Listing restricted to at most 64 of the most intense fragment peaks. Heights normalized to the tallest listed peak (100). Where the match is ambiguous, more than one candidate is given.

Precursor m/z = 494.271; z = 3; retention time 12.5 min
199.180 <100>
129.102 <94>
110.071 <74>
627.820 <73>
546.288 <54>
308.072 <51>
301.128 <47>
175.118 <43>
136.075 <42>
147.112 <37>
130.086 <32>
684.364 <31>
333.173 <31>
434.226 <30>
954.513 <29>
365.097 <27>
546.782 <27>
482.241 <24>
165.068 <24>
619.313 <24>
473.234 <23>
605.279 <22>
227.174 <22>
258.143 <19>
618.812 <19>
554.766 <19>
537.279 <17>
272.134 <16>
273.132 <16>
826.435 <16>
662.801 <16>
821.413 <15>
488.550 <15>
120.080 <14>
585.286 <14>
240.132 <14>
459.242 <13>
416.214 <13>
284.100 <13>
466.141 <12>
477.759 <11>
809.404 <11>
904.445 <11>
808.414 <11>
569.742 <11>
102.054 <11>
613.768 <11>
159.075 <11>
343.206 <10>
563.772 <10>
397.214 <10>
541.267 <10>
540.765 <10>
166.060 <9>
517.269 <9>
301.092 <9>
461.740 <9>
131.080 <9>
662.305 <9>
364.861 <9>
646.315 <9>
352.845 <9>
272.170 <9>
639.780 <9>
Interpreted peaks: 147.112 (y1+) | 333.173 (y3+) | 434.226 (y4+) | 954.513 (y8+) | 477.759 (y8++) | 546.288 (y9++) | 627.820 (y10++) | 684.364 (y11++) | 227.174 (b2+) | 129.102 (y1-H2O+) | 130.086 (y1-NH3+) | 258.143 (y2-H2O+) | 416.214 (y4-H2O+) | 537.279 (y9-H2O++) | 618.812 (y10-H2O++) | 619.313 (y10-NH3++) | 199.180 (a2+) | 131.080 (internal TG-CO) | 159.075 (internal TG) | 301.128 (internal YH) | 585.286 (internal YHQR) | 102.054 (imm. E) | 110.071 (imm. H) | 136.075 (imm. Y)
Rank 1: LIYHQRVHTGEK, almost certain
Mods: none | Monoisotopic mass: 1479.7946 Da | Matched intensity: 58% | Precursor neutral mass: 1479.791 Da

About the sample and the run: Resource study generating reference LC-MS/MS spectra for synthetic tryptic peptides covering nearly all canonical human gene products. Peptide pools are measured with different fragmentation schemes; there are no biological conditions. Conditions of this sample: run type: standard. Fragmentation technique: HCD. Origin: chemical peptide synthesis.